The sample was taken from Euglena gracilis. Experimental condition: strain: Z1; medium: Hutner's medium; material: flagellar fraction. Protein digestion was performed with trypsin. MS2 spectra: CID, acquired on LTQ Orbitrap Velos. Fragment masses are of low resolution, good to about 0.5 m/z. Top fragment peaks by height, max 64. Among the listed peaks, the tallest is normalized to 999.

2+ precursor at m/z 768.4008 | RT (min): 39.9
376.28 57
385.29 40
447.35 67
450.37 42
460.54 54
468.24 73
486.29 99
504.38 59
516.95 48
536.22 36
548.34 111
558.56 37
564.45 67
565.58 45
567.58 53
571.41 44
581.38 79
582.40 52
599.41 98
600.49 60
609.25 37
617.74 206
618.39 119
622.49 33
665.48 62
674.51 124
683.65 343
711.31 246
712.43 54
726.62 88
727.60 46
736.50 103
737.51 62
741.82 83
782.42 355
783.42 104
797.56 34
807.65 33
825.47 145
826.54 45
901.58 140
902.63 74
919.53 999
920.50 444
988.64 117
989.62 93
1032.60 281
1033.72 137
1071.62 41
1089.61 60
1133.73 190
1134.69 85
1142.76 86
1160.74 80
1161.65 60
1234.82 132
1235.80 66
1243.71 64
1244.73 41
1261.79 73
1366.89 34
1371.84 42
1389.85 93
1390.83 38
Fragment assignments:
- 376.28: y3
- 447.35: y4
- 548.34: y5
- 711.31: y6
- 782.42: y7
- 919.53: y8
- 460.54: y8++
- 1032.60: y9
- 516.95: y9++
- 1133.73: y10
- 567.58: y10++
- 1234.82: y11
- 683.65: y12++
- 504.38: b5
- 825.47: b8
- 988.64: b9
- 1089.61: b10
- 1160.74: b11
- 1261.79: b12
- 1389.85: b13
- 901.58: y8-H2O
- 674.51: y12-H2O++
- 385.29: b4-H2O
- 486.29: b5-H2O
- 599.41: b6-H2O
- 736.50: b7-H2O
- 1071.62: b10-H2O
- 1142.76: b11-H2O
- 1243.71: b12-H2O
- 1371.84: b13-H2O
- 797.56: a8
- 712.43: y6 M+1
- 737.51: b7-H2O M+1
- 783.42: y7 M+1
- 826.54: b8 M+1
- 920.50: y8 M+1
- 989.62: b9 M+1
- 1033.72: y9 M+1
- 1134.69: y10 M+1
- 1161.65: b11 M+1
- 1235.80: y11 M+1
- 1244.73: b12-H2O M+1
- 1390.83: b13 M+1
Peptide: GLMTTIHAYTATQK
Certainty: 0.99
Other possibilities: none
Modified residues: none | Formula: C67H110N18O21S | Calculated mass: 1534.7814 Da | Precursor mass error: +3.7 ppm | Intensity explained: 81% | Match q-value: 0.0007 | Measured neutral mass: 1534.787 Da